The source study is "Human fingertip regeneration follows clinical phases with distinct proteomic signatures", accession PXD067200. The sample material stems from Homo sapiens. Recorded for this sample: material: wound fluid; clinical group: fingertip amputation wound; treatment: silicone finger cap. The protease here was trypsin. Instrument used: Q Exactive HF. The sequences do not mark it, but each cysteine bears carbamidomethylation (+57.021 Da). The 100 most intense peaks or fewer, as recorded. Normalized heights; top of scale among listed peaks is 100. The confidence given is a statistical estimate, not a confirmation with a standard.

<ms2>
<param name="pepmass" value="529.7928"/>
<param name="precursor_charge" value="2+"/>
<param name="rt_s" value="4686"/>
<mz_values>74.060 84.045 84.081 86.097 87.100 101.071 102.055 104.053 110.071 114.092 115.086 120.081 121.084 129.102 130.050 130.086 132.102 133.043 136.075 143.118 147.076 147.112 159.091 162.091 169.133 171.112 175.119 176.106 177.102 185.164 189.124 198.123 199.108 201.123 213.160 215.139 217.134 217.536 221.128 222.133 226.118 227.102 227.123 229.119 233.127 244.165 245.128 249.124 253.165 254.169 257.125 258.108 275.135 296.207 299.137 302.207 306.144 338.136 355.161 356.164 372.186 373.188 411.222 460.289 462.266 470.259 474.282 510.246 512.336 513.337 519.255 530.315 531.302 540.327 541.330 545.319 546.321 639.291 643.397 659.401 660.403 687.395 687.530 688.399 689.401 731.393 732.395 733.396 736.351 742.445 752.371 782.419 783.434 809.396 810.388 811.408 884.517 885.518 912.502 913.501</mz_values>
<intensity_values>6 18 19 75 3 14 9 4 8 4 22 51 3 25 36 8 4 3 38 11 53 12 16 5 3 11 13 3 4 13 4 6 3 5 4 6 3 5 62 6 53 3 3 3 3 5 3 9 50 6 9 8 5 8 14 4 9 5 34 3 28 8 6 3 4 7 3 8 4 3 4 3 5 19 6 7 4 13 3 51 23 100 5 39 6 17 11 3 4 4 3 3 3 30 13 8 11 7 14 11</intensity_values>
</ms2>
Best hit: [+26.0157]-IRPFFPQQ - moderate
Precursor neutral mass: 1057.571 Da
Fragment ions: Q-NH3 immonium at 84.045, L/I immonium at 86.097, L/I immonium 13C at 87.100, Q immonium at 101.071, F immonium at 120.081, F immonium 13C at 121.084, y1-NH3 at 130.050, y1 at 147.076, y2-H2O at 257.125, y2-NH3 at 258.108, y2 at 275.135, b2 at 296.207, y3-NH3 at 355.161, y3-NH3 13C at 356.164, y3 at 372.186, int FPQ at 373.188, a4 at 512.336, a4 13C at 513.337, y4 at 519.255, b4 at 540.327, b4 13C at 541.330, a5 at 659.401, a5 13C at 660.403, b5 at 687.395, b5 13C at 688.399, b5 13C2 at 689.401, a7 at 884.517, a7 13C at 885.518, b7 at 912.502, b7 13C at 913.501